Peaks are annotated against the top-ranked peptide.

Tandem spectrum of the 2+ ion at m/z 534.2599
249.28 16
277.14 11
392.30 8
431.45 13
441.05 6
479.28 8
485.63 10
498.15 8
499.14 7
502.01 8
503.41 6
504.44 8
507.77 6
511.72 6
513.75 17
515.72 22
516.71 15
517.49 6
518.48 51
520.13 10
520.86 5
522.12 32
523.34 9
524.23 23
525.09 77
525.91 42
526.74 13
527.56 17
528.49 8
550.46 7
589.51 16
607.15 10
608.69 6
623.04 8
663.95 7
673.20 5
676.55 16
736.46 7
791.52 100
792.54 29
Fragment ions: a2 = 249.28 | b3 = 392.30 | y4 = 431.45 | b4 = 479.28 | y5 = 518.48 | prec-H2O(2+) = 525.09 | b5 = 550.46 | y6 = 589.51 | y7 = 676.55 | y8 = 791.52 | y8+i = 792.54
Best candidate: YLDSASGQAR
Confidence: 0.99
Modifications: none; Molecular formula: C44H70N14O17; Backbone bonds with an ion: 5 of 9; Precursor neutral mass: 1066.505 Da

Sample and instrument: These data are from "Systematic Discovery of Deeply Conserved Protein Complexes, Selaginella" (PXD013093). The sample is from Selaginella moellendorffii. Sample details: run type: fraction series; material: green tissue; extract: native protein extract, size exclusion chromatography; fraction: SEC fraction 03. The digestion used trypsin. Spectrometer: Orbitrap Fusion Lumos. Expect fragment mass errors of up to 0.5 m/z.